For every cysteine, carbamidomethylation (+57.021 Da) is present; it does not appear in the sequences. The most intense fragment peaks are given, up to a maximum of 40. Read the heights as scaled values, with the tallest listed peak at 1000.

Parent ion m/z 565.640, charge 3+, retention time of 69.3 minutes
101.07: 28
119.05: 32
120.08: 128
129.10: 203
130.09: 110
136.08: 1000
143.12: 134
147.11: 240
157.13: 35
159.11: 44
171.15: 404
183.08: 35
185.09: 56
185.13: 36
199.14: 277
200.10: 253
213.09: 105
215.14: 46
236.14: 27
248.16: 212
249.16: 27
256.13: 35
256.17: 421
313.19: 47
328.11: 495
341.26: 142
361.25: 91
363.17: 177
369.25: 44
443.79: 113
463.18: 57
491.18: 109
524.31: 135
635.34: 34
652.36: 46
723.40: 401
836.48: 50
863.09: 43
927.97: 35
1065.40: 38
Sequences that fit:
1. VVGIPDDYLAQYLTK | secure
PTMs: none
Molecular formula: C79H123N17O24
Explained intensity: 86%
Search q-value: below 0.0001
Precursor neutral mass: 1693.898 Da
Order not fixed by the main ion series: P5-L9, A10-Q11
Fragment annotation:
- y1, 147.11
- y2, 248.16
- y3, 361.25
- y4, 524.31
- y6, 723.40
- b2, 199.14
- b3, 256.17
- b4, 369.25
- y1-H2O, 129.10
- y1-NH3, 130.09
- y5-NH3, 635.34
- a2, 171.15
- a4, 341.26
- internal LA-CO, 157.13
- internal PD-CO, 185.09
- internal LA, 185.13
- internal AQ, 200.10
- internal PD, 213.09
- internal LT, 215.14
- internal LAQ, 313.19
- internal PDD, 328.11
- internal AQY, 363.17
- internal PDDY, 491.18
- immonium Q, 101.07
- immonium Y, 136.08

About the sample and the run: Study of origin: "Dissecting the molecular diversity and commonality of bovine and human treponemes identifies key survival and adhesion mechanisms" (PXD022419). Experimental condition: material: cell pellet. Proteolytic enzyme: trypsin. MS used: Q Exactive.